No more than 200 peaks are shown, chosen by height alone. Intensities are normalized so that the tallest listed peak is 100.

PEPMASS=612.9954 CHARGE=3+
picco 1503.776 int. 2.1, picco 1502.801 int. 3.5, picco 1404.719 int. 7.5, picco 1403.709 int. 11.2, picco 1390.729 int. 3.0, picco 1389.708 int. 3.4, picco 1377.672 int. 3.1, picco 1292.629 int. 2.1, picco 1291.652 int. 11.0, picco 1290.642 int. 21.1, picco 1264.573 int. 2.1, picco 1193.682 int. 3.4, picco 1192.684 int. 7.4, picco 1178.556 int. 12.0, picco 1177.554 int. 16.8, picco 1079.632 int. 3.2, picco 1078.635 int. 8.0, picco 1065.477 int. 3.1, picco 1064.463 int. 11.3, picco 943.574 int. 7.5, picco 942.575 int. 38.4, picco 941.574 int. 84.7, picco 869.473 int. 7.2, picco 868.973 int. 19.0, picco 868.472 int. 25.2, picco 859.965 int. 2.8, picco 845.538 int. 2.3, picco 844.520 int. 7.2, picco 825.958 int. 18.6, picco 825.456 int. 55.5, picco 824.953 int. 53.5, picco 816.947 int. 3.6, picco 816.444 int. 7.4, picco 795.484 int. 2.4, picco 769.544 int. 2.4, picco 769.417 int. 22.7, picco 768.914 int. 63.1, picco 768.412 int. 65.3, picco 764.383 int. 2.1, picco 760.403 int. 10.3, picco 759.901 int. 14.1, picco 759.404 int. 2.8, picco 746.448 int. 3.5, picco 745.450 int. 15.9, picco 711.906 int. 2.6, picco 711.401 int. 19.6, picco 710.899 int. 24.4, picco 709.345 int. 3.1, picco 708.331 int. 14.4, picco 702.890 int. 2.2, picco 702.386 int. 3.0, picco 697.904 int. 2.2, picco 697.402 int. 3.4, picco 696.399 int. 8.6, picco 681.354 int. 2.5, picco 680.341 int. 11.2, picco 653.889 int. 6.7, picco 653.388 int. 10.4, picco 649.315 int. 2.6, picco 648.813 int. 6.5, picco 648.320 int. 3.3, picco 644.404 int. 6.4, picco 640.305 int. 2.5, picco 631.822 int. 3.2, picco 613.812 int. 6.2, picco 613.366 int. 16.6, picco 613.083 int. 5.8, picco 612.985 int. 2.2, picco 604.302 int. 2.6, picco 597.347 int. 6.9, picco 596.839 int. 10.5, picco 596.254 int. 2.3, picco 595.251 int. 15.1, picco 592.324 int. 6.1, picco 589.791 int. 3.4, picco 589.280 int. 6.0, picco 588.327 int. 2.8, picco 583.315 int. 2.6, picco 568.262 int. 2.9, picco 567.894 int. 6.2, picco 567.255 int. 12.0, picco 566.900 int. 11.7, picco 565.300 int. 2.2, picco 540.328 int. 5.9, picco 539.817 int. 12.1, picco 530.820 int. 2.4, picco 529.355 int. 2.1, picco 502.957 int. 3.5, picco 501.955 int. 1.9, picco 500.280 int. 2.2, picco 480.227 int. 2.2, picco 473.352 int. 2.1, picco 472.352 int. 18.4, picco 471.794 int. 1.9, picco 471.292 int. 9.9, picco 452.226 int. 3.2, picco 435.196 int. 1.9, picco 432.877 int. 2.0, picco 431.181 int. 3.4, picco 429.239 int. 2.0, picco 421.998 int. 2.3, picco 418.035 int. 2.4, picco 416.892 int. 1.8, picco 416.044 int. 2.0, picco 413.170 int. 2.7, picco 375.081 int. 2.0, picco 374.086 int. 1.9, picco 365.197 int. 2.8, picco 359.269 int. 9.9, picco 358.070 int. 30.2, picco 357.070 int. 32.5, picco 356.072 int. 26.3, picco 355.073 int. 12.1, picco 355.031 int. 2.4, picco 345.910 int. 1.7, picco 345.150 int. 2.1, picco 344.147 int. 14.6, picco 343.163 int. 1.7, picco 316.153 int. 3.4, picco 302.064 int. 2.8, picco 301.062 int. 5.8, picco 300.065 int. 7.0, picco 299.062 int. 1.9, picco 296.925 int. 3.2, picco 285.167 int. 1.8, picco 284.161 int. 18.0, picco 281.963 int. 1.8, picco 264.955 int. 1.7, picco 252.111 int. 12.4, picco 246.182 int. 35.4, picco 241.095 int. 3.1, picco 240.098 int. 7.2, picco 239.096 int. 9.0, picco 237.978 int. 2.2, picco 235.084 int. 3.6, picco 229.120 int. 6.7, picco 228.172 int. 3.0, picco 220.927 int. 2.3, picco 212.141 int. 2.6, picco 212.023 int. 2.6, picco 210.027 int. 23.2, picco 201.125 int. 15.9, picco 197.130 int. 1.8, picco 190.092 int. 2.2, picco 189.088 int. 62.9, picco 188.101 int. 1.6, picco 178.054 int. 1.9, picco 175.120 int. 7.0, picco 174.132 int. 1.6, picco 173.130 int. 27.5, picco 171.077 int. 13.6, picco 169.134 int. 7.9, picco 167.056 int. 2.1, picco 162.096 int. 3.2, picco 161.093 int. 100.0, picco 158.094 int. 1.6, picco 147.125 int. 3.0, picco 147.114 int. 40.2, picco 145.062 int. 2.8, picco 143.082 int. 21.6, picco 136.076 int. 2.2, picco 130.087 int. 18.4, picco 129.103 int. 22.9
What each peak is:
| m/z | ion |
|---|---|
| 129.103 | y1-H2O |
| 130.087 | y1-NH3 |
| 147.114 | y1 |
| 161.093 | a2 |
| 162.096 | a2 M+1 |
| 169.134 | internal PV-CO |
| 171.077 | b2-H2O |
| 173.130 | internal SL-CO |
| 174.132 | internal SL-CO M+1 |
| 189.088 | b2 |
| 190.092 | b2 M+1 |
| 197.130 | internal PV |
| 201.125 | internal SL |
| 228.172 | y2-H2O |
| 229.120 | internal LD |
| 246.182 | y2 |
| 252.111 | internal NH |
| 284.161 | b3-H2O |
| 285.167 | b3-H2O M+1 |
| 316.153 | internal SLD |
| 343.163 | internal DIN |
| 344.147 | internal LDD |
| 345.150 | internal LDD M+1 |
| 359.269 | y3 |
| 365.197 | internal INH |
| 431.181 | internal SLDD |
| 471.292 | y9^2 |
| 471.794 | y9^2 M+1 |
| 472.352 | y4 |
| 473.352 | y4 M+1 |
| 480.227 | internal DINH |
| 530.820 | y10-H2O^2 |
| 539.817 | y10^2 |
| 583.315 | internal PVTGDL |
| 588.327 | y11-NH3^2 |
| 596.839 | y11^2 |
| 644.404 | y6 |
| 653.388 | y12^2 |
| 653.889 | y12^2 M+1 |
| 702.386 | y13-NH3^2 |
| 702.890 | y13-NH3^2 M+1 |
| 710.899 | y13^2 |
| 711.401 | y13^2 M+1 |
| 711.906 | y13^2 M+2 |
| 745.450 | y7 |
| 746.448 | y7 M+1 |
| 759.404 | y14-H2O^2 |
| 759.901 | y14-NH3^2 |
| 760.403 | y14-NH3^2 M+1 |
| 768.412 | y14^2 |
| 768.914 | y14^2 M+1 |
| 769.417 | y14^2 M+2 |
| 816.444 | y15-NH3^2 |
| 816.947 | y15-NH3^2 M+1 |
| 824.953 | y15^2 |
| 825.456 | y15^2 M+1 |
| 825.958 | y15^2 M+2 |
| 844.520 | y8 |
| 859.965 | y16-NH3^2 |
| 868.472 | y16^2 |
| 868.973 | y16^2 M+1 |
| 869.473 | y16^2 M+2 |
| 941.574 | y9 |
| 942.575 | y9 M+1 |
| 943.574 | y9 M+2 |
| 1078.635 | y10 |
| 1079.632 | y10 M+1 |
| 1192.684 | y11 |
| 1193.682 | y11 M+1 |
What it could be:
* TSLDDINHPVTGDLLVK (confidence 0.99)
Mods: none
Molecular formula: C80H133N21O28
Calculated mass: 1835.9629 Da
Precursor mass error: +0.8 ppm
Matched intensity: 67%
Bond coverage: 15 of 16
Order not shown by the fragments: G12-D13

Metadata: For digestion, trypsin was used. The instrument in this experiment was Q Exactive.